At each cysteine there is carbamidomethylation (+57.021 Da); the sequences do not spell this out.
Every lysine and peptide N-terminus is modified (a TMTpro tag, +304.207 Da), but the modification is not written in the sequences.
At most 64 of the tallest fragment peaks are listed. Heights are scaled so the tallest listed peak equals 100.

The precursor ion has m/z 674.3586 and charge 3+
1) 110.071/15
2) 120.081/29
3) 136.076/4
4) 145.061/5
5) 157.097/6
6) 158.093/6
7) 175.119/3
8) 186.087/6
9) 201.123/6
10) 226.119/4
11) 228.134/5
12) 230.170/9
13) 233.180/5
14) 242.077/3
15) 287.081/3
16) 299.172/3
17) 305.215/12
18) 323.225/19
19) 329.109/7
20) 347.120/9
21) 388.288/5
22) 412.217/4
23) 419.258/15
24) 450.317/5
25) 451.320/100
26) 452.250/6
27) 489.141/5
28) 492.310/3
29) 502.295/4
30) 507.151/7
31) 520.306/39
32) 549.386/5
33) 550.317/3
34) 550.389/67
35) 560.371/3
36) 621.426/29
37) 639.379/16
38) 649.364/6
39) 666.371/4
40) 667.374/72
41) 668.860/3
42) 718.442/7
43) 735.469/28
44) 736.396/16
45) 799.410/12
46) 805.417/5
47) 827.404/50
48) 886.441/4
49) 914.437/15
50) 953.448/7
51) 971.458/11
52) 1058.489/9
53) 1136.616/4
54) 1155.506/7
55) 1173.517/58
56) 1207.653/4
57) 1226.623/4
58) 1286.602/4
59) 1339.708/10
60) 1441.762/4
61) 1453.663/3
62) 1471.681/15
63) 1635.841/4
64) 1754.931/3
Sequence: NTFCSGSDLNAVK (prob. 99%)
Modifications: only the fixed ones
Calculated mass: 2020.0545 Da
Error: -0.2 ppm
Neutral mass: 2020.054 Da
Order taken from the database: none
Identified fragments: 120.081: Imm-F; 145.061: int SG; 158.093: int NA-CO; 186.087: int NA; 228.134: int LN; 299.172: int LNA; 305.215: cleaved tag; 347.120: int SGSD; 419.258: b1+; 451.320: y1+; 492.310: a2+; 502.295: b2-H2O+; 520.306: b2+; 550.389: y2+; 621.426: y3+; 639.379: a3+; 649.364: b3-H2O+; 667.374: b3+; 718.442: y4-NH3+; 735.469: y4+; 799.410: a4+; 827.404: b4+; 886.441: a5+; 914.437: b5+; 953.448: b6-H2O+; 971.458: b6+; 1058.489: b7+; 1155.506: b8-H2O+; 1173.517: b8+; 1286.602: b9+; 1453.663: b11-H2O+; 1471.681: b11+

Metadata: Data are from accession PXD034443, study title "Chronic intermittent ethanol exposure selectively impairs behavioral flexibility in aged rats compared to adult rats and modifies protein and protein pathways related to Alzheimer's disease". The sample was prepared from Rattus norvegicus. Recorded for this sample: material: hippocampus; time: young adult (8 weeks old at start); tmt mix: ethanol gavage and water gavage rats; fraction: 4. Digestion: trypsin. MS used: Q Exactive HF.